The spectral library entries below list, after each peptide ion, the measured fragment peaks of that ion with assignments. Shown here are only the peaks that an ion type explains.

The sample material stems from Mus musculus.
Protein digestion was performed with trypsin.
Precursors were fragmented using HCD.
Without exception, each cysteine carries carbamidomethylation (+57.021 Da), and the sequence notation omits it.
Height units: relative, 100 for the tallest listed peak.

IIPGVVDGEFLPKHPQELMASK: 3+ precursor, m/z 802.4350
1) (110.072, 18.78) "Imm-H"
2) (120.081, 20.54) "Imm-F"
3) (129.102, 36.51) "y1-H2O"
4) (130.086, 9.62) "y1-NH3"
5) (147.113, 17.66) "y1"
6) (199.180, 86.76) "a2"
7) (216.134, 5.81) "y2-H2O"
8) (227.175, 21.57) "b2"
9) (234.145, 24.16) "y2"
10) (254.150, 100.00) "int(PGV)"
11) (302.098, 16.57) "int(DGE)"
12) (305.181, 18.70) "y3"
13) (334.139, 11.98) "int(GEF)"
14) (353.218, 24.52) "int(PGVV)"
15) (355.161, 14.55) "int(PQE)"
16) (401.167, 4.89) "int(VDGE)"
17) (436.222, 14.45) "y4"
18) (449.166, 11.32) "int(DGEF)"
19) (452.234, 6.79) "y8++"
20) (468.245, 37.52) "int(PQEL)"
21) (520.762, 9.15) "y9++"
22) (549.306, 9.30) "y5"
23) (599.285, 4.65) "int(PQELM)"
24) (633.336, 15.35) "y11++"
25) (670.321, 4.41) "int(PQELMA)"
26) (678.348, 5.41) "y6"
27) (717.366, 4.40) "int(PKHPQE)"
28) (727.045, 4.68) "y20+++"
29) (727.379, 11.32) "y20+++ 13C"
30) (806.406, 4.31) "y7"
31) (856.444, 13.61) "y15++"
32) (903.459, 69.77) "y8"
33) (913.957, 13.84) "y16++"
34) (914.459, 23.77) "y16++ 13C"
35) (963.492, 7.94) "y17++"
36) (963.993, 10.41) "y17++ 13C"
37) (1022.508, 5.33) "y9-H2O"
38) (1032.529, 7.99) "y19-H2O++"
39) (1040.520, 11.78) "y9"
40) (1265.666, 27.61) "y11"
Confidence: very high, 99%

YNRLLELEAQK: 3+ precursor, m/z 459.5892
1) (101.071, 9.23) "Imm-Q"
2) (102.055, 26.59) "Imm-E"
3) (129.103, 34.84) "y1-H2O"
4) (130.086, 28.96) "y1-NH3"
5) (136.076, 100.00) "Imm-Y"
6) (147.113, 15.93) "y1"
7) (258.144, 15.97) "y2-NH3"
8) (346.208, 11.80) "y3"
9) (434.214, 14.36) "b3"
10) (547.298, 8.77) "b4"
11) (660.385, 9.27) "b5"
Confidence: very high, 99%

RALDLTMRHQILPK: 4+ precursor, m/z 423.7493
1) (101.071, 16.38) "Imm-Q"
2) (101.108, 4.91) "Imm-K"
3) (110.072, 16.93) "Imm-H"
4) (112.087, 6.38) "Imm-R-NH3"
5) (129.103, 23.99) "y1-H2O"
6) (130.087, 6.84) "y1-NH3"
7) (147.113, 32.50) "y1"
8) (200.151, 6.00) "a2"
9) (220.116, 4.52) "b4-NH3++"
10) (226.155, 14.43) "y2-H2O"
11) (228.146, 24.27) "b2"
12) (244.165, 69.63) "y2"
13) (313.235, 7.14) "a3"
14) (341.230, 19.42) "b3"
15) (439.229, 7.40) "b4-NH3"
16) (456.256, 100.00) "b4"
17) (547.796, 14.06) "b9++"
18) (569.340, 5.55) "b5"
Confidence: very high, 99%